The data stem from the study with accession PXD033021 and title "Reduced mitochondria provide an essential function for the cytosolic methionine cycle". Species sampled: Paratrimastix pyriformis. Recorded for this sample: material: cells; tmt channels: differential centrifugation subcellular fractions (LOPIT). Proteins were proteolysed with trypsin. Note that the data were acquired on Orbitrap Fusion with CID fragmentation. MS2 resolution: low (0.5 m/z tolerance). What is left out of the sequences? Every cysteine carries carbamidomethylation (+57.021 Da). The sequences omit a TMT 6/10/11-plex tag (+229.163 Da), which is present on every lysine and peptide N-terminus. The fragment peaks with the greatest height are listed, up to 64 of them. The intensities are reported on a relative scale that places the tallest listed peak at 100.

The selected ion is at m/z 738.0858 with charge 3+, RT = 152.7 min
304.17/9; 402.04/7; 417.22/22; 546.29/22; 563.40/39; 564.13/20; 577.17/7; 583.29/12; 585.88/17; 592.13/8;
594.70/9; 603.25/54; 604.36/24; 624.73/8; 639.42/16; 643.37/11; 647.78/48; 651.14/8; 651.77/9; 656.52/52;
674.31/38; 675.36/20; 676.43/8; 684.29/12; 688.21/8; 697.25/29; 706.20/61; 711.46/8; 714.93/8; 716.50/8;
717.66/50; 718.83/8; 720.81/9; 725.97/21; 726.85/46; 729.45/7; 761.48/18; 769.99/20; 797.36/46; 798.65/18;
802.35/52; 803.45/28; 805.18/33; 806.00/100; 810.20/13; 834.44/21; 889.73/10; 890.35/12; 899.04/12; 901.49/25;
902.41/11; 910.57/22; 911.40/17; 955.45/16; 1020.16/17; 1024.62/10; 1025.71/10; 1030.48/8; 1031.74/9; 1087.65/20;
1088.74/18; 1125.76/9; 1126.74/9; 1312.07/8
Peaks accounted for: 706.20 = b11²⁺ | 603.25 = y5 | 802.35 = y7 | 656.52 = b10²⁺ | 797.36 = b5 | 563.40 = b8²⁺ | 674.31 = y6 | 805.18 = b13²⁺ | 803.45 = y7 iso1 | 901.49 = y8 | 604.36 = y5 iso1 | 546.29 = y4 | 910.57 = b6 | 417.22 = y3 | 834.44 = b14²⁺ | 675.36 = y6 iso1 | 1087.65 = y10 | 769.99 = b12²⁺ | 585.88 = y11-H2O²⁺ | 684.29 = b4 | 902.41 = y8 iso1 | 1024.62 = b7 | 651.77 = y12²⁺ | 594.70 = y11²⁺ | 1125.76 = b8 | 304.17 = y2 | 592.13 = b9²⁺ | 1030.48 = y9
Hits: {"IVLEILNTGEVQAGELER": "99%"}
Mods: only the fixed ones
Error: +1.9 ppm
Explained intensity: 53%
Cleavages seen: 13 of 17
Neutral mass: 2211.236 Da
Order not fixed by the main ion series: I1-E4, E17-R18